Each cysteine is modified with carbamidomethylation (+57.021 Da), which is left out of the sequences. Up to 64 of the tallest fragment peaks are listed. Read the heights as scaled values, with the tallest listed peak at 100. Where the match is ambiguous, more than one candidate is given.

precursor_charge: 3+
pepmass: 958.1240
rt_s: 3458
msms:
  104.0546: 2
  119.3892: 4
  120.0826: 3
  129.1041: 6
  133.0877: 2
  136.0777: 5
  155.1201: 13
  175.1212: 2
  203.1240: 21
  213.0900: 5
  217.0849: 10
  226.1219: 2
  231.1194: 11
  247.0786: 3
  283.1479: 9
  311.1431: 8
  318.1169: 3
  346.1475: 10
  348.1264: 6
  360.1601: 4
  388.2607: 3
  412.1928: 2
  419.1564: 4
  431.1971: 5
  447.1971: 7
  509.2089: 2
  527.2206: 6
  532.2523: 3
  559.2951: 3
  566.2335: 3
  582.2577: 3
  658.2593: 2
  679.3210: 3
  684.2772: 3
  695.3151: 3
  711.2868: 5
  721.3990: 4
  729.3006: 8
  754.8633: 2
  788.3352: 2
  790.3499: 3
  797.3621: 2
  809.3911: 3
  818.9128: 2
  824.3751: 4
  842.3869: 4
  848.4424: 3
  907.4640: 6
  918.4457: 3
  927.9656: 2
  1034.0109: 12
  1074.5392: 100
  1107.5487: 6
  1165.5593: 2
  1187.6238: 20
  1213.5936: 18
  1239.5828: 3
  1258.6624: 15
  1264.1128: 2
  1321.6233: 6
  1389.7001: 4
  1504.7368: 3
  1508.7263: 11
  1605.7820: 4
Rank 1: VMDTPDFPDAFKPTASNMGEAFDQLK
Confidence in the match: probable
Other candidates: none in contention
PTMs: none
Monoisotopic mass: 2871.3095 Da
Bonds covered: 12 of 25
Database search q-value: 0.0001
Precursor neutral mass: 2871.350 Da
Annotation:
104.05 Imm-M
120.08 Imm-F
129.10 y1-H2O
203.12 a2
231.12 b2
318.12 internal MGE
346.15 b3
348.13 internal MDT
360.16 internal PDF
388.26 y3
431.20 internal FPDA
447.20 b4
559.30 internal PDAFK
721.40 y6
754.86 y14 2+
788.34 b7-H2O
818.91 y15 2+
907.46 y8
927.97 y17 2+
1034.01 y19 2+
1107.55 y20 2+
1213.59 y22 2+
1239.58 y11
1264.11 y23 2+
1321.62 y24 2+
1508.73 y14
Likely interfering peptide: YFTDMALPENSVEMLR/2 at m/z 958.46, with y1 175.12, b2 311.14, b3 412.19, b4 527.22, b5 658.26, b6 729.30, b7 842.39, y7 848.44, y9 1074.54, y10 1187.62, y11 1258.66, y12 1389.70, y13 1504.74, y14 1605.78

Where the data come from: Sample conditions: material: bacterial cells; medium: meat simulation medium; time: exponential growth phase. Proteins were digested with trypsin. Measured on Q Exactive HF-X (HCD).